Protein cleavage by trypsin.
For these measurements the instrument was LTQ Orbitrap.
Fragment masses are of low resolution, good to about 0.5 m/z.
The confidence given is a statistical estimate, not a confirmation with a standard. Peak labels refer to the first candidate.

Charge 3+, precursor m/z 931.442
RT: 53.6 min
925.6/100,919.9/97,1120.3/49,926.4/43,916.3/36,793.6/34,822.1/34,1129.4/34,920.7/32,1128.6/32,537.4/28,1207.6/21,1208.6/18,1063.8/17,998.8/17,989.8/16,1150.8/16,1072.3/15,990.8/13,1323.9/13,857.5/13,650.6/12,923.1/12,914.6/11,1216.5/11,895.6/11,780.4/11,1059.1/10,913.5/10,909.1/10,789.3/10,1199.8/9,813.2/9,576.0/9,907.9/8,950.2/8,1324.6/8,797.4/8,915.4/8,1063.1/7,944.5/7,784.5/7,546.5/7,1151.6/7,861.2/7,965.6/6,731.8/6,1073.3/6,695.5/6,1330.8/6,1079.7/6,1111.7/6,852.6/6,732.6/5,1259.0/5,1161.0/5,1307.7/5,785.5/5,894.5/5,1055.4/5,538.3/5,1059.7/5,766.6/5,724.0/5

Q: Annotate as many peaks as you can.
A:
537.4 → y4
650.6 → y5 +I
797.4 → y6 +F
944.5 → y7 +F
1216.5 → y10 +GSQ
1330.8 → y11 +N
793.6 → y14(2+) +PGT
822.1 → y15(2+) +G
857.5 → y16(2+) +A
914.6 → y17(2+) +N
950.2 → y18(2+) +A
1059.1 → y20(2+) +SM
894.5 → b9
965.6 → b10 +A
1079.7 → b11 +N
1150.8 → b12 +A
576.0 → b12(2+)
1207.6 → b13 +G
789.3 → b17(2+)
861.2 → b19(2+) +GS
998.8 → b21(2+) +QF
1072.3 → b22(2+) +F
1128.6 → b23(2+) +I
1323.9 → b26(2+) +C[Carbamidomethyl]TE
813.2 → y15-H2O(2+)
989.8 → b21-H2O(2+)
1063.1 → b22-H2O(2+)
1199.8 → b24-H2O(2+)
538.3 → y4+i
1151.6 → b12+i

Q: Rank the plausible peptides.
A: HTGPGILSMANAGPGTNGSQFFIC[Carbamidomethyl]TEK
Match probability: 99%

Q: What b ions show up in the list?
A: b9, b10, b11, b12, b13, b17, b19, b21, b22, b23 and b26.

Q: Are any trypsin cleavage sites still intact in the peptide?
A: None were missed.

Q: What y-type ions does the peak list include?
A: y4, y5, y6, y7, y10, y11, y14, y15, y16, y17, y18 and y20.

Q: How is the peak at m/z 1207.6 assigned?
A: m/z 1207.6 corresponds to b13, i.e. the first 13 residues (HTGPGILSMANAG), charge 1+.